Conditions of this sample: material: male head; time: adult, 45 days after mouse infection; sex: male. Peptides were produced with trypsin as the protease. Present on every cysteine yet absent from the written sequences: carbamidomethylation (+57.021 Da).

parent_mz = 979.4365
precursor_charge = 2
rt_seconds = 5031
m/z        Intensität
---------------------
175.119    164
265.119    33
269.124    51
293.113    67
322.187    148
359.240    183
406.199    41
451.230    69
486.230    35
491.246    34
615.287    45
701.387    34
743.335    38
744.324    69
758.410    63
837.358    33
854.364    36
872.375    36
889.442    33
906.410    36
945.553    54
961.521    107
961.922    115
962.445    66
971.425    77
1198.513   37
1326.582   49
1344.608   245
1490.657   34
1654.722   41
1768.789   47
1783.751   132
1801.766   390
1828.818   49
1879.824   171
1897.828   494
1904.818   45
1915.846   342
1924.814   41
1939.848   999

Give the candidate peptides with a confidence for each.
ERAEEEWREYEEFR (99%)

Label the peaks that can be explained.
175.119,y1
269.124,b2-NH3
322.187,y2
451.230,y3
486.230,b4
743.335,y5
854.364,y6-H2O
872.375,y6
906.410,y13-NH3 2+
1198.513,b9-NH3
1326.582,y9-NH3
1654.722,y12-H2O
1783.751,b13
1828.818,y13

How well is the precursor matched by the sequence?
theoretical_mz=979.4374; error=-0.9 ppm.

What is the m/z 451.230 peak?
That's y3 at m/z 451.230, in other words the last 3 residues (EFR), charge 1+.

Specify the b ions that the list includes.
b4 and b13.

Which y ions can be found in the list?
y1, y2, y3, y5, y6 and y13.